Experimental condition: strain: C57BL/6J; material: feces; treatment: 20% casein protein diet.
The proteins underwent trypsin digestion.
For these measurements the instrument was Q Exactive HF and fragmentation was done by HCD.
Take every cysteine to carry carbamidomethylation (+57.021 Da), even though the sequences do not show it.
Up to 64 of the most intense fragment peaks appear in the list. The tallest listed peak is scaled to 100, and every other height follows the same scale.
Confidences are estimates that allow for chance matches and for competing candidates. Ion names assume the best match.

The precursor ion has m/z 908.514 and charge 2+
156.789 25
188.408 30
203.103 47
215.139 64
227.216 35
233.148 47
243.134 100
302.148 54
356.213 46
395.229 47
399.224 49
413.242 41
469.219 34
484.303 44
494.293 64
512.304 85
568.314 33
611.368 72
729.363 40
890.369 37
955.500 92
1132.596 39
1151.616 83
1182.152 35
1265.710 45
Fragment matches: 233.148 (y2+) | 243.134 (b2+) | 356.213 (b3+) | 413.242 (b4+) | 512.304 (b5+) | 611.368 (b6+) | 955.500 (b9+) | 1151.616 (b11+) | 395.229 (b4-H2O+) | 494.293 (b5-H2O+) | 215.139 (a2+) | 203.103 (int(TT))
Best candidate: EIIGVVSQEPVLFATTI (tentative, 50%); alternatively ELIGVVSQEPVLFATTI (tentative, 50%)
The sequence fits with Ile and with Leu.
Observed mass: 1815.013 Da